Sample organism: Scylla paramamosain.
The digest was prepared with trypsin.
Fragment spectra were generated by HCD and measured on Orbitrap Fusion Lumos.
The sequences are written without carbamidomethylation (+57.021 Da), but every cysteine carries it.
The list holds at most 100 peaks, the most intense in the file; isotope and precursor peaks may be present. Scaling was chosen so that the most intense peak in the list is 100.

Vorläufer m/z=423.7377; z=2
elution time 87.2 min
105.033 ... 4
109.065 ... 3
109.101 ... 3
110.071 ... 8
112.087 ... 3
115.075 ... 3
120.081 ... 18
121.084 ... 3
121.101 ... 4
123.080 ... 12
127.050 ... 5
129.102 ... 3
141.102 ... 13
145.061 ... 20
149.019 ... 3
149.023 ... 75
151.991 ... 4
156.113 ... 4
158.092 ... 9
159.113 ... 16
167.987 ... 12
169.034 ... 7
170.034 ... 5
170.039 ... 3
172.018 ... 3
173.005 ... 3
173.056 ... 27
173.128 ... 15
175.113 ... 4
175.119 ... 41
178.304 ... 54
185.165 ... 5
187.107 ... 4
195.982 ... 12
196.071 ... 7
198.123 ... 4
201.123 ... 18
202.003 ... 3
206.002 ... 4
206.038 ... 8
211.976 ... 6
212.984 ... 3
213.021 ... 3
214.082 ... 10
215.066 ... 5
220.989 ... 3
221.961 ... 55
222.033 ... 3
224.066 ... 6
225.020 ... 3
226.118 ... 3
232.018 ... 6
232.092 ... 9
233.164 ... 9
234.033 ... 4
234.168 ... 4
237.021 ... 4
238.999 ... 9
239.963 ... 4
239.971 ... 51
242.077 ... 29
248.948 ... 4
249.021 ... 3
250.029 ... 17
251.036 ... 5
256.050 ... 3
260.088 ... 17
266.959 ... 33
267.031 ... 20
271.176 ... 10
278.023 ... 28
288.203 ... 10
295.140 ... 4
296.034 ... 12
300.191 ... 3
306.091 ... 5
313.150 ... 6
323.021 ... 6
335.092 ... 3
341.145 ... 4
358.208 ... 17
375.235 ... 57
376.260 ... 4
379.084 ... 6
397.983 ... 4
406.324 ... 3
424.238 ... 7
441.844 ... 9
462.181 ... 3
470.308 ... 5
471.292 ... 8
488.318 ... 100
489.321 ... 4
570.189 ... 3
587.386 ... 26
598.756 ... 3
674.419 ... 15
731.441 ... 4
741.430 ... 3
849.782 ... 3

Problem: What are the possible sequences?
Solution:
1. DGSVISIR (0.99)

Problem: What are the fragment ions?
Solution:
175.119 → y1+
288.203 → y2+
375.235 → y3+
488.318 → y4+
587.386 → y5+
674.419 → y6+
731.441 → y7+
173.056 → b2+
260.088 → b3+
158.092 → y1-NH3+
271.176 → y2-NH3+
358.208 → y3-NH3+
470.308 → y4-H2O+
471.292 → y4-NH3+
242.077 → b3-H2O+
341.145 → b4-H2O+
145.061 → a2+
232.092 → a3+
300.191 → SVI internal
112.087 → immonium R-NH3
489.321 → y4+ iso1

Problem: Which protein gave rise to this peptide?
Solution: Tyrosinase copper-binding domain-containing protein (O3P69_015331, A0AAW0T4M2), residues 362 to 369 (shared; other genes: 6).